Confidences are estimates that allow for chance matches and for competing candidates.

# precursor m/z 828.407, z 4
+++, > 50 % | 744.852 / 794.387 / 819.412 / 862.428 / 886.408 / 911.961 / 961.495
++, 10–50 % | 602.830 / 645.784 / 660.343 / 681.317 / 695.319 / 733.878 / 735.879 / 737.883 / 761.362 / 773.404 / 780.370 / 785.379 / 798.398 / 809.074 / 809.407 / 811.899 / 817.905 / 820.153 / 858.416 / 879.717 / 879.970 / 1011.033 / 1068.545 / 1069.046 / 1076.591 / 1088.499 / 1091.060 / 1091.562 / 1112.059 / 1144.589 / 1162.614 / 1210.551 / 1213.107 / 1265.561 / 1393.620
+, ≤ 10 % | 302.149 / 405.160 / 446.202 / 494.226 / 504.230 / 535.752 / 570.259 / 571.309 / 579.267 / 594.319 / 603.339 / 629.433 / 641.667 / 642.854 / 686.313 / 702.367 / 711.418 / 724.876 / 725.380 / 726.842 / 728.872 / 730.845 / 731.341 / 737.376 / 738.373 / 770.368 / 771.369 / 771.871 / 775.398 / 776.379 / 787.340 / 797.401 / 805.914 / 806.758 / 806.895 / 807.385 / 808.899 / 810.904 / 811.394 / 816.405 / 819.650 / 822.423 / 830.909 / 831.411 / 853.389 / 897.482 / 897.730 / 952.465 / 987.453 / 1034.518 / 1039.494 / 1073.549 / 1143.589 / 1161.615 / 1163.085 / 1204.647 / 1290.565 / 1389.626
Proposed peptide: VVTAAHC[Trioxidation]GVTTSDVVVAGEFDQGSSSEKIQKL
Posterior probability: 35%
Measured neutral mass: 3309.599 Da
Peak assignments: 629.433 y5, 1076.591 y10, 1204.647 y11, 602.830 y11^2, 660.343 y12^2, 733.878 y13^2, 798.398 y14^2, 862.428 y16^2, 911.961 y17^2, 961.495 y18^2, 1011.033 y19^2, 1068.545 y20^2, 1112.059 y21^2, 775.398 y22^3, 1213.107 y23^2, 809.074 y23^3, 787.340 b8, 886.408 b9, 987.453 b10, 1088.499 b11, 1290.565 b13, 645.784 b13^2, 1389.626 b14, 695.319 b14^2, 744.852 b15^2, 794.387 b16^2, 858.416 b18^2, 594.319 y11-NH3^2, 724.876 y13-H2O^2, 817.905 y15-H2O^2, 535.752 b11-H2O^2, 579.267 b12-H2O^2, 686.313 b14-H2O^2, 785.379 b16-H2O^2, 405.160 TTSD internal, 725.380 y13-H2O^2 iso1, 809.407 y23^3 iso1, 1069.046 y20^2 iso1

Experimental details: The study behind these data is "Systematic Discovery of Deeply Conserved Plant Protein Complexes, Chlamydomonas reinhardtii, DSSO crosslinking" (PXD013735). The origin of the sample is Chlamydomonas reinhardtii. Conditions of this sample: run type: fraction series; strain: UTEX 90; material: whole-cell native extract; treatment: DSSO crosslinking (0.5 mM, 1 hour); extract: size exclusion chromatography fraction of native extract; fraction: SEC fraction 19. The protein sample was treated with chymotrypsin for digestion. These are CID spectra acquired on Orbitrap Fusion Lumos.